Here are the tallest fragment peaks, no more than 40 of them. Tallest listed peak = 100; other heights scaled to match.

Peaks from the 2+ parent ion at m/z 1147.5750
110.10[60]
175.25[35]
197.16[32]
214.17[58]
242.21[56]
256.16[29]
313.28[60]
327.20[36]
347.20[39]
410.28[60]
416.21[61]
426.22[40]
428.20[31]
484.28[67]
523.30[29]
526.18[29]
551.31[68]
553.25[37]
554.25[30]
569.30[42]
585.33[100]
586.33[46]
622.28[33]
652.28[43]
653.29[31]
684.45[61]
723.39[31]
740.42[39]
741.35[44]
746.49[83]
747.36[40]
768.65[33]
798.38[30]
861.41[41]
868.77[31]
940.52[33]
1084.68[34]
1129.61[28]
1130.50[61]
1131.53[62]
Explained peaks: 347.20 y3 +AEK, 484.28 y4 +H, 585.33 y5 +T, 684.45 y6 +V, 242.21 b2 +QL, 313.28 b3 +A, 428.20 b4 +D, 410.28 b4-18, 569.30 b6-17, 740.42 b8-18, 741.35 b8-17, 214.17 a2, 110.10 immonium H
Proposed peptide: QLADGTATPEAQNEALVTHAEK
Conf.: 90%
Theoretical neutral mass: 2293.1186 Da
Precursor mass error: +7.3 ppm
Residues whose order the peaks leave open: Q1-L2, G5-L16, A20-K22

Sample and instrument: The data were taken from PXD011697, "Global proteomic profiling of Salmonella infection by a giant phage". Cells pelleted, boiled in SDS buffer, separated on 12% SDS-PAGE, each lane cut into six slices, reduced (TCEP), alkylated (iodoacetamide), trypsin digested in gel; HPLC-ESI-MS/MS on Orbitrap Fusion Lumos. Recorded for this sample: organism: Salmonella enterica serovar Typhimurium; material: cells; medium: M9CA medium with glucose. The digest was prepared with trypsin. Instrument of acquisition: Orbitrap Fusion Lumos. The fragment scans are low resolution (about ±0.5 m/z).